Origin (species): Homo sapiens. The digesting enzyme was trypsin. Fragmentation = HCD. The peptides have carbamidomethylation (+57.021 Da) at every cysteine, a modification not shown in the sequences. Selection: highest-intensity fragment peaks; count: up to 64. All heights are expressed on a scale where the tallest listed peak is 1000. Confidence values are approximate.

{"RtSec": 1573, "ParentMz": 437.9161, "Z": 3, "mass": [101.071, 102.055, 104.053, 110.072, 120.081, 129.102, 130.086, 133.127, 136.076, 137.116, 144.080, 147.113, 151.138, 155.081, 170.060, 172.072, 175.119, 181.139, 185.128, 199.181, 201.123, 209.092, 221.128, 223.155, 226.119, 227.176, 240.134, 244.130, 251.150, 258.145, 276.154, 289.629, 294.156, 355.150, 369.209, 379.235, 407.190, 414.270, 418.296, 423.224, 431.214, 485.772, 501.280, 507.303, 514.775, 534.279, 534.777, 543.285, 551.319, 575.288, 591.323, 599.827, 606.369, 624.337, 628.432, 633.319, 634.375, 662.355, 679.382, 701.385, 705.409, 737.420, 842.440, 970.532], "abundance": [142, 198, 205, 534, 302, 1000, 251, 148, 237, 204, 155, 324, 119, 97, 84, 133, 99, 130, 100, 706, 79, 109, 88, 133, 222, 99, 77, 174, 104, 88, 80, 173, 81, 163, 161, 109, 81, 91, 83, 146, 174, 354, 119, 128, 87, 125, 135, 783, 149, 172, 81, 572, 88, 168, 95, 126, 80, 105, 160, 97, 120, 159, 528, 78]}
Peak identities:
- 101.071: immonium Q
- 102.055: immonium E
- 120.081: immonium F
- 129.102: y1-H2O+
- 130.086: y1-NH3+
- 136.076: immonium Y
- 147.113: y1+
- 199.181: a2+
- 227.176: b2+
- 244.130: int(DK)
- 258.145: y2-H2O+
- 276.154: y2+
- 407.190: int(DKY)
- 423.224: y3+
- 485.772: y7++
- 534.279: y8-H2O++
- 534.777: y8-NH3++
- 543.285: y8++
- 551.319: y4+
- 599.827: y9++
- 662.355: y5-NH3+
- 679.382: y5+
- 842.440: y6+
- 970.532: y7+
Peptide call: LIDKYQKFEK
Assignment confidence: 99%
Other contenders: none
Modifications: none
Share of listed intensity explained: 56%
Backbone bonds with an ion: 9 of 9
Order taken from the database: none